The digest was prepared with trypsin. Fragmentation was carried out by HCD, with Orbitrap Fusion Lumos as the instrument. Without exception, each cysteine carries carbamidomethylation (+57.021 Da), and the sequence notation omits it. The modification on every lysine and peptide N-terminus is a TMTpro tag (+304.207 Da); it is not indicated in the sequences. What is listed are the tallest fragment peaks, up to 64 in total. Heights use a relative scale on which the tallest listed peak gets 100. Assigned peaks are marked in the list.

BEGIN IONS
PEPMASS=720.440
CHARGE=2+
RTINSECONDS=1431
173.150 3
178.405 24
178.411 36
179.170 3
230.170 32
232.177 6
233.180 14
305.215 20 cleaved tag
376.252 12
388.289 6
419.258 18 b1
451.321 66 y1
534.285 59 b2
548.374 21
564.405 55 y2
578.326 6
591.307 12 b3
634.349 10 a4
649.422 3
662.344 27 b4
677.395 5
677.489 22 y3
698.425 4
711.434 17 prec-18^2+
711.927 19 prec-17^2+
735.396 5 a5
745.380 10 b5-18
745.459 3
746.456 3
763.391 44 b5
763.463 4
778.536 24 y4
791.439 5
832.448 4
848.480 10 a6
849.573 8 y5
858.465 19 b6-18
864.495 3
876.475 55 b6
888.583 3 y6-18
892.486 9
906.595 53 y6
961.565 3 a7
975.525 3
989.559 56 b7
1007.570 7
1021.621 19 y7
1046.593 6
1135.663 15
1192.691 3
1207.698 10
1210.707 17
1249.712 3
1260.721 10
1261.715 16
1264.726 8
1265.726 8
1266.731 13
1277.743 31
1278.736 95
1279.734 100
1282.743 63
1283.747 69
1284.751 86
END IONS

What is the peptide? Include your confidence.
NDGATILK
Estimated confidence: secure

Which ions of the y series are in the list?
y1, y2, y3, y4, y5, y6 and y7.

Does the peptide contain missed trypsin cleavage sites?
Count: 0.

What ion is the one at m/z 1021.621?
Ion: y7. m/z: 1021.621. Corresponds to the last 7 residues (DGATILK), charge 1+.